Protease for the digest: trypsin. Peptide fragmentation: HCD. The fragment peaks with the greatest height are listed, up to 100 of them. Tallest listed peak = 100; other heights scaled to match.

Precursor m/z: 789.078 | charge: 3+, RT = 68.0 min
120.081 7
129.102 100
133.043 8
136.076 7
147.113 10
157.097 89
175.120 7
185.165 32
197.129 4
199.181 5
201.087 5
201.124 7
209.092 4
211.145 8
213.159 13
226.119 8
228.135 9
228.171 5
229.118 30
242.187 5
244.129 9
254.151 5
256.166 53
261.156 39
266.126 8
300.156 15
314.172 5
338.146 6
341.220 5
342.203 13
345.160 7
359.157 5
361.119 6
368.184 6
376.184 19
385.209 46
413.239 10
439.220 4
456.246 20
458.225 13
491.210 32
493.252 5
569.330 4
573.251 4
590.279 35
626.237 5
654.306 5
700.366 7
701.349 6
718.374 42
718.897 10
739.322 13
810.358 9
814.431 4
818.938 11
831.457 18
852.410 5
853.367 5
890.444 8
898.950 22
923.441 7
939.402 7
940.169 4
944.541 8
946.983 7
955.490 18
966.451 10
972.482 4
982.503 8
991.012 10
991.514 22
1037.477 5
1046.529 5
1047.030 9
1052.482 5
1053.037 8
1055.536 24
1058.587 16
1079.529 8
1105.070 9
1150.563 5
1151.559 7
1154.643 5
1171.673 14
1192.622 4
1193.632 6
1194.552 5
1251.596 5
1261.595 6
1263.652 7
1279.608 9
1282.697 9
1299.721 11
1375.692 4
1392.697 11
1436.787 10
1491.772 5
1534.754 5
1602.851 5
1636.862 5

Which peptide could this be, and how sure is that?
[Carbamyl]-LVEALC[Carbamidomethyl]AEHQINLIKVDDNK (prob. 99%)

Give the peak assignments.
129.102 a1
133.043 C(cam) immonium
147.113 y1
157.097 b1
201.087 int. EA
201.124 int. VE-CO
228.135 int. IN
228.171 a2
229.118 int. VE
242.187 int. IK
244.129 y2-NH3
256.166 b2
261.156 y2
266.126 int. HQ
300.156 int. VEA
314.172 int. EAL
338.146 int. AEH
341.220 int. INL
345.160 int. ALC[Carbamidomethyl]
359.157 y3-NH3
361.119 int. C[Carbamidomethyl]AE
376.184 y3
385.209 b3
413.239 int. VEAL
456.246 b4
458.225 int. KVDD
491.210 y4
493.252 int. HQIN
569.330 b5
573.251 y5-NH3
590.279 y5
700.366 y6-H2O
701.349 y6-NH3
718.374 y6
718.897 y12(2+)
814.431 y7-NH3
818.938 y14(2+)
831.457 y7
890.444 y15-NH3(2+)
898.950 y15(2+)
944.541 y8
946.983 y16-NH3(2+)
955.490 y16(2+)
982.503 y17-NH3(2+)
991.012 y17(2+)
991.514 y17(2+) iso1
1046.529 y18-H2O(2+)
1047.030 y18-NH3(2+)
1053.037 b18(2+)
1055.536 y18(2+)
1058.587 y9
1105.070 y19(2+)
1154.643 y10-NH3
1171.673 y10
1194.552 b10
1282.697 y11-NH3
1299.721 y11
1436.787 y12
1636.862 y14

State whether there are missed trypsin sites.
1 altogether: after K15.